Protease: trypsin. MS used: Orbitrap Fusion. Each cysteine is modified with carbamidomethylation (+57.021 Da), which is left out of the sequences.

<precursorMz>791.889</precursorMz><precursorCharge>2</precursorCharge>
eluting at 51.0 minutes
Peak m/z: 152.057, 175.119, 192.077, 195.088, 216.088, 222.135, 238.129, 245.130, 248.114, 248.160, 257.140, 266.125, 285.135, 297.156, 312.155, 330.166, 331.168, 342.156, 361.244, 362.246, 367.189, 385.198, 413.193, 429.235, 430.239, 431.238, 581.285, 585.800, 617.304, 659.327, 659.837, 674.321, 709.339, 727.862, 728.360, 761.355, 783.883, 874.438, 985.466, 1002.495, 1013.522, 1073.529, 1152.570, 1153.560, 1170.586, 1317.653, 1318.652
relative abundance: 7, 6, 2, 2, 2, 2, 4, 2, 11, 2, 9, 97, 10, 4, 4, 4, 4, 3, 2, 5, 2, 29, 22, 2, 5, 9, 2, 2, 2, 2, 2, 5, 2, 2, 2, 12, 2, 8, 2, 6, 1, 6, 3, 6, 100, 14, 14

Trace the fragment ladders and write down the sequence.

The precursor ion (m/z 791.889, charge 2+) has a neutral mass of 1581.763 Da.

y series, read from the C-terminus, starting from water plus a proton (19.018):
y1 175.119: +156.101 = R
y3 431.238: +256.119 = perhaps Q + Q
y ion 617.304: +186.066 = a gap that could be W, or A + D, or E + G
y ion 674.321: +57.017 = G
y ion 761.355: +87.034 = S
y ion 874.438: +113.083 = L/I
y ion 1002.495: +128.057 = Q
y ion 1073.529: +71.034 = A
y ion 1170.586: +97.057 = P
y ion 1317.653: +147.067 = F
The last y ion falls 265.12 short of MH+, which corresponds to a gap that could be H + Q

b ions: N-terminus first, starting mass one proton (1.007):
b ion 266.125: +265.118 = a gap that could be H + Q
b ion 413.193: +147.068 = F
b ion 581.285: +168.092 = a gap that could be A + P
b ion 709.339: +128.054 = Q

Partial sequence: <265.118>FPAQLSG<186.066><256.119>R. L = Leu or Ile.

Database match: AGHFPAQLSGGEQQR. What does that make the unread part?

265.118 Da is AGH, whose residues add up to 265.117.
186.066 Da is GE, whose residues add up to 186.064.
256.119 Da is QQ, whose residues add up to 256.117.
Total: 1581.765 Da calculated, 1581.763 Da from the precursor.

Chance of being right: 0.99
Fragment matches: y1 = 175.119 | int GH = 195.088 | a3 = 238.129 | int FP = 245.130 | b3-H2O = 248.114 | int HF-CO = 257.140 | b3 = 266.125 | int HF = 285.135 | int PAQ = 297.156 | int GHF = 342.156 | a4 = 385.198 | b4 = 413.193 | y3 = 431.238 | b6 = 581.285 | y11(2+) = 585.800 | y5 = 617.304 | y12(2+) = 659.327 | y6 = 674.321 | b7 = 709.339 | y13(2+) = 727.862 | y13(2+) 13C = 728.360 | y7 = 761.355 | y8 = 874.438 | y9-NH3 = 985.466 | y9 = 1002.495 | y10 = 1073.529 | y11-H2O = 1152.570 | y11-NH3 = 1153.560 | y11 = 1170.586 | y12 = 1317.653 | y12 13C = 1318.652